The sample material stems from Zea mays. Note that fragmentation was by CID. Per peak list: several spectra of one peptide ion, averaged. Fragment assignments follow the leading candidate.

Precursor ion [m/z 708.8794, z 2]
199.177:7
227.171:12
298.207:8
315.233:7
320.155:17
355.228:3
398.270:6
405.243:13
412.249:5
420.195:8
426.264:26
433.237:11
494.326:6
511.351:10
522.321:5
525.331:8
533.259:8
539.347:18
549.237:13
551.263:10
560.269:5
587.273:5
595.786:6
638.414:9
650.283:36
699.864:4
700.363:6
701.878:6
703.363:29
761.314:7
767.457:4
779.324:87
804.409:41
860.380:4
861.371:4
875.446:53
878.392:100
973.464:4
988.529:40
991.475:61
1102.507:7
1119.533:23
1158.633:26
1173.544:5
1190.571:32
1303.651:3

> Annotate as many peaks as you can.
y3 +MNR = 420.195; y4 +E = 549.237; y5 +T = 650.283; y6 +E = 779.324; y7 +V = 878.392; y8 +L = 991.475; y9 +Q = 1119.533; y9^2 = 560.269; y10 +A = 1190.571; y10^2 = 595.786; y11 +L = 1303.651; b2 +LL = 227.171; b3 +A = 298.207; b4 +Q = 426.264; b5 +L = 539.347; b6 +V = 638.414; b7 +E = 767.457; y6-H2O = 761.314; y7-H2O = 860.380; y7-NH3 = 861.371; y8-H2O = 973.464; y9-NH3 = 1102.507; y9-H2O^2 = 551.263; y10-NH3 = 1173.544; y10-NH3^2 = 587.273; b5-NH3 = 522.321; a2 = 199.177; a4 = 398.270; a5 = 511.351; precursor-H2O^2 = 699.864; precursor-NH3^2 = 700.363; int. AQLV = 412.249

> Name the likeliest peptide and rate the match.
LLAQLVETEMNR
P(correct): 99%

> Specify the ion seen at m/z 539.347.
m/z 539.347 is due to b5, that is, the first 5 residues (LLAQL), charge 1+.

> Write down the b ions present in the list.
b2, b3, b4, b5, b6 and b7.

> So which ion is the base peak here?
It is y7 at m/z 878.392: the last 7 residues (VETEMNR), charge 1+.

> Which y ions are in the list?
y3, y4, y5, y6, y7, y8, y9, y10 and y11.